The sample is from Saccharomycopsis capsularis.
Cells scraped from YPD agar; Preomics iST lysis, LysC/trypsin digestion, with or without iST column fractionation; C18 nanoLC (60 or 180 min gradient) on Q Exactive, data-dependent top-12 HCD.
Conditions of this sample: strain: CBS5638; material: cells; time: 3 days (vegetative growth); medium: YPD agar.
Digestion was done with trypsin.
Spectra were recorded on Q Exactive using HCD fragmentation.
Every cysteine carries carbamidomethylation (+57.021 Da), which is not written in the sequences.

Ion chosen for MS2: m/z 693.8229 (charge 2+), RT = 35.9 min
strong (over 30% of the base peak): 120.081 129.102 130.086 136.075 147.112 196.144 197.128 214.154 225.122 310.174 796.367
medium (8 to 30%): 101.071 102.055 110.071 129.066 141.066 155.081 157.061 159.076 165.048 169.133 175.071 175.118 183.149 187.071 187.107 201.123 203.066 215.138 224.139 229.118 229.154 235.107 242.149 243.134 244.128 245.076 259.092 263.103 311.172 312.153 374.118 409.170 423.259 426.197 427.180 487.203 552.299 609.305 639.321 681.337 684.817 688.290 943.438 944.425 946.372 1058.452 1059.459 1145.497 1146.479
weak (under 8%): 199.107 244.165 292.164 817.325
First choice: QLSDFDEELYK - 0.99
Modified residues: none | Calculated monoisotopic mass: 1385.6351 Da | Protein: serine--tRNA ligase (DASC09_045240, A0AAV5QRX1) | Residues: 223-233 | Order taken from the database: Q1-L2
Peaks accounted for: 101.071 a1; 102.055 immonium E; 120.081 immonium F; 129.102 y1-H2O; 130.086 y1-NH3; 136.075 immonium Y; 147.112 y1; 175.071 internal SD-CO; 201.123 internal LS; 203.066 internal SD; 214.154 a2; 215.138 internal EL-CO; 224.139 b2-H2O; 225.122 b2-NH3; 235.107 internal DF-CO; 242.149 b2; 243.134 internal EL; 245.076 internal DE; 259.092 internal EE; 263.103 internal DF; 292.164 y2-H2O; 310.174 y2; 311.172 b3-H2O; 312.153 b3-NH3; 374.118 internal DEE; 423.259 y3; 426.197 b4-H2O; 427.180 b4-NH3; 487.203 internal DEEL; 552.299 y4; 681.337 y5; 684.817 parent-H2O²⁺; 688.290 b6-H2O; 796.367 y6; 817.325 b7-H2O; 943.438 y7; 946.372 b8-H2O; 1058.452 y8; 1059.459 b9-H2O; 1145.497 y9